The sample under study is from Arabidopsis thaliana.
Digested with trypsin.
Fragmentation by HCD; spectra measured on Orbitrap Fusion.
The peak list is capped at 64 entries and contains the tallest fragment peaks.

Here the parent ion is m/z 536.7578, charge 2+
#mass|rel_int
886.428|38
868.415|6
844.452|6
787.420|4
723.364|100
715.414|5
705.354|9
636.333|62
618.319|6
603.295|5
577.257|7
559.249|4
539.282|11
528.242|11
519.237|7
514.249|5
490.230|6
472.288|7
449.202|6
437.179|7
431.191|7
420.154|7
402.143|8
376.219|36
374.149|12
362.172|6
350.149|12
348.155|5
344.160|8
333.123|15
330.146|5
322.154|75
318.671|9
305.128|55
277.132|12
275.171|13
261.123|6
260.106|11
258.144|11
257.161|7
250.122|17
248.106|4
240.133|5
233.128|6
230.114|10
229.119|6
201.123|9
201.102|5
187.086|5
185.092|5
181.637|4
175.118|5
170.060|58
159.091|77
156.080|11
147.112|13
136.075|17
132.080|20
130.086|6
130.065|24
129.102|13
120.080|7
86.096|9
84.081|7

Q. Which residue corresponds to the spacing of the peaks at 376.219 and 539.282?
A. The observed gap, 163.063, agrees with the residue mass of tyrosine (Y), 163.063.

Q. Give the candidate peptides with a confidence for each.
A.
1. WYSPYTQK: secure

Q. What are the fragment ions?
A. 84.081 [immonium K-NH3], 129.102 [y1-H2O], 130.086 [y1-NH3], 136.075 [immonium Y], 147.112 [y1], 159.091 [immonium W], 185.092 [int. SP], 230.114 [int. TQ], 233.128 [int. PY-CO], 257.161 [y2-H2O], 258.144 [y2-NH3], 261.123 [int. PY], 275.171 [y2], 318.671 [y5^2], 322.154 [a2], 330.146 [int. YSP-H2O], 344.160 [int. PYT-H2O], 348.155 [int. YSP], 350.149 [b2], 362.172 [int. PYT], 376.219 [y3], 437.179 [b3], 449.202 [int. SPYT], 490.230 [int. PYTQ], 528.242 [prec-NH3^2], 539.282 [y4], 618.319 [y5-H2O], 636.333 [y5], 705.354 [y6-H2O], 723.364 [y6], 868.415 [y7-H2O], 886.428 [y7]

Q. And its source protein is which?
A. AP-1 complex subunit sigma-1 (AAP19-1, Q8LEZ8), residues 19 to 26; the same sequence is also encoded elsewhere (other genes: 1).

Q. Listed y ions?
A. y1, y2, y3, y4, y5, y6 and y7.